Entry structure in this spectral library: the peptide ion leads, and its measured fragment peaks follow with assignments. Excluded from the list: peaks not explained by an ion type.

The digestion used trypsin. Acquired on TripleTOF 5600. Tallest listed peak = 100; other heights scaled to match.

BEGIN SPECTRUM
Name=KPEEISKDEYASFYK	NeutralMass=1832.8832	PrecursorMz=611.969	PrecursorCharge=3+
          ProductMz RelativeIntensity %               label
           120.0783                  19          F immonium
           136.0757                  51          Y immonium
           147.1100                  17                  y1
           209.1255                  19              b2-NH3
           356.1473                  93        internal-PEE
           544.2813                  28                  y4
           597.3098                  32              y5-H2O
           606.2977                  20    precursor-NH3+++
           684.3661                  34                  b6
           778.3814                  23                  y6
           804.8856                  19               y13++
           889.4180                  16              y7-H2O
          1022.4568                  45                  y8
          1237.5717                  20                 y10
          1705.8118                 100                 y14
END SPECTRUM
Posterior probability: 99%

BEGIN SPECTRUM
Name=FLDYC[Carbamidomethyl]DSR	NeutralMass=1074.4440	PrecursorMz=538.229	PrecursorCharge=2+
          ProductMz RelativeIntensity %               label
           120.0810                  74          F immonium
           158.0900                   3              y1-NH3
           175.1171                  11                  y1
           233.1630                  45                  a2
           261.1631                  13                  b2
           262.1503                  50                  y2
           521.2402                   4              b4-H2O
           683.2428                   5              y5-NH3
           700.2756                  29                  y5
           815.2963                 100                  y6
           928.3754                  14                  y7
END SPECTRUM
Posterior probability: 99%

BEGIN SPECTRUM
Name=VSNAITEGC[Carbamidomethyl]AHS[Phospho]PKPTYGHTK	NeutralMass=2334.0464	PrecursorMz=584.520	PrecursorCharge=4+
          ProductMz RelativeIntensity %               label
           110.0721                  47          H immonium
           129.1024                  14              y1-H2O
           158.0915                  16      internal-NA-CO
           159.1109                  29                  a2
           186.0862                  13         internal-NA
           187.1062                  17                  b2
           195.0893                  12         internal-GH
           202.0824                  40         internal-SN
           239.1134                  12         internal-HT
           248.1589                  18                  y2
           273.1214                  55        internal-SNA
           283.1351                  11              b3-H2O
           299.1721                  16        internal-NAI
           367.2077                  18              y3-H2O
           372.1887                  22                  b4
           442.2399                  12                  y4
           556.2479                  14      internal-PTYGH
           605.2999                  17                  y5
           785.3898                  18              y7-H2O
           803.4032                 100                  y7
          1028.5583                  22                  y9
          1620.7115                  25                 y14
          1752.8025                  40           y16-H3PO4
          1850.7892                  20                 y16
          1963.8625                  15                 y17
          2034.9056                  12                 y18
          2148.9595                  44                 y19
          2236.0037                  27                 y20
END SPECTRUM
Posterior probability: 90%
Other contenders: VSNAIT[Phospho]EGC[Carbamidomethyl]AHSPKPTYGHTK, probability 10%